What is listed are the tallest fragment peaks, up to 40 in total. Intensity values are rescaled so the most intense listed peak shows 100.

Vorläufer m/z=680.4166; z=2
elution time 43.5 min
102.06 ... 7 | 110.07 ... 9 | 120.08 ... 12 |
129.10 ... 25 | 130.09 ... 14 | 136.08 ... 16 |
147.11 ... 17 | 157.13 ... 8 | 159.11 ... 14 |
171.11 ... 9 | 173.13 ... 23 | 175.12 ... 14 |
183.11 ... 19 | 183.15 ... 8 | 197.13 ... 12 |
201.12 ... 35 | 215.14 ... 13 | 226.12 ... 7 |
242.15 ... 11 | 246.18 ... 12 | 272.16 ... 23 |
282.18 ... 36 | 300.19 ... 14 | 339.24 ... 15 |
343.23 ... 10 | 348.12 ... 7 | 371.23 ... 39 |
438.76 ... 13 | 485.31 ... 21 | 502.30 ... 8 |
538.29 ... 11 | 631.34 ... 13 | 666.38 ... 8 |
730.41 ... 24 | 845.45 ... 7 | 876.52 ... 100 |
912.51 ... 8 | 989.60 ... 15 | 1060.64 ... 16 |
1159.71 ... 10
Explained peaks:
ion	m/z
y1 +K	147.11
y2 +V	246.18
y4 +YE	538.29
y5 +K	666.38
y7 +PL	876.52
y7++	438.76
y8 +I	989.60
y9 +A	1060.64
y10 +V	1159.71
b2 +VT	201.12
b3 +V	300.19
b4 +A	371.23
y1-H2O	129.10
y1-NH3	130.09
b2-H2O	183.11
b3-H2O	282.18
a2	173.13
a4	343.23
int(VA)	171.11
int(TVA)	272.16
int(PLK)	339.24
int(PLKY)	502.30
int(PLKYE)	631.34
int(PLKYEV)	730.41
immonium E	102.06
immonium Y	136.08
Peptide candidates: {"VTVAIPLKYEVK": 0.99}
Theoretical neutral mass: 1358.8173 Da
Error: +1.0 ppm
Cleavages seen: 8 of 11
Protein: Integrin alpha-4 (ITGA4, P13612)
Protein positions: 764-775
Taxon: Homo sapiens
Neutral mass: 1358.819 Da
Residues the ladder does not order: V1-T2, P6-L7, Y9-E10

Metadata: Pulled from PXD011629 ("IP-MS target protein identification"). Experimental condition: material: SDS-PAGE gel band of immunoprecipitate; treatment: immunoprecipitation with monoclonal antibody; extract: antibody pull-down, in-gel digest. Digestion of the proteins employed trypsin. The peptide ions were fragmented by HCD.